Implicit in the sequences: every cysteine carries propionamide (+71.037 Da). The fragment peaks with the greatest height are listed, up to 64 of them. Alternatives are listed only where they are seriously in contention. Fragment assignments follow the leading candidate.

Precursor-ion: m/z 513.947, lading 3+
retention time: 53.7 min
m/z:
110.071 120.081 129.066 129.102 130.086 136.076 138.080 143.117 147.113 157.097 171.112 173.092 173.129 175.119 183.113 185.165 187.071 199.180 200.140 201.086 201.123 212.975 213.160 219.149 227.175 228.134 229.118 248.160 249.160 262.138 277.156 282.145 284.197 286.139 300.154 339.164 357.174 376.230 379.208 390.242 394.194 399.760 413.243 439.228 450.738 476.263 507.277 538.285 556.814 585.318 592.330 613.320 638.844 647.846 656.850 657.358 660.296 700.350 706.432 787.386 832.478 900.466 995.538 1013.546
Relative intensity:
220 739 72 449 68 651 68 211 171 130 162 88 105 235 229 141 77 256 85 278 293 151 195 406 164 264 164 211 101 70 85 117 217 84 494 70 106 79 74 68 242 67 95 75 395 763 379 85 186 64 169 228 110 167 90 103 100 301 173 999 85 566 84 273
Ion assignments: 175.119 -> y1 | 379.208 -> y3 | 476.263 -> y4 | 613.320 -> y5 | 700.350 -> y6 | 787.386 -> y7 | 394.194 -> y7^2 | 900.466 -> y8 | 450.738 -> y8^2 | 1013.546 -> y9 | 507.277 -> y9^2 | 556.814 -> y10^2 | 592.330 -> y11^2 | 656.850 -> y12^2 | 129.066 -> b2 | 228.134 -> b3 | 357.174 -> b4 | 995.538 -> y9-H2O | 647.846 -> y12-H2O^2 | 339.164 -> b4-H2O | 200.140 -> a3 | 129.102 -> int GV-CO | 143.117 -> int AV-CO | 157.097 -> int GV | 171.112 -> int AV | 173.092 -> int EA-CO | 173.129 -> int LS-CO | 183.113 -> int LS-H2O | 185.165 -> int VL-CO | 199.180 -> int LL-CO | 201.086 -> int EA | 201.123 -> int LS | 213.160 -> int VL | 227.175 -> int LL | 229.118 -> int VE | 282.145 -> int VEA-H2O | 284.197 -> int AVL | 286.139 -> int GVE | 300.154 -> int VEA | 110.071 -> imm H | 120.081 -> imm F | 657.358 -> y12^2 isotope
Shortlist:
1. AGVEAVLLSSHPGFR: 99%
Mods: none | Theoretical neutral mass: 1538.8205 Da | From protein: GDP-D-glucose phosphorylase 1 (GDPGP1, Q5E9T1) | Residues: 188-202 | Protein's organism: Bos taurus

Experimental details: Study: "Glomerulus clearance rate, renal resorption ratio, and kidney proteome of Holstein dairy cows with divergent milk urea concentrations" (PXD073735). Sample organism: Bos taurus. Recorded for this sample: strain: German Holstein; material: kidney cortex and medulla; medium: total mixed ration, 15% crude protein. Digestion: trypsin. Source instrument: Q Exactive HF.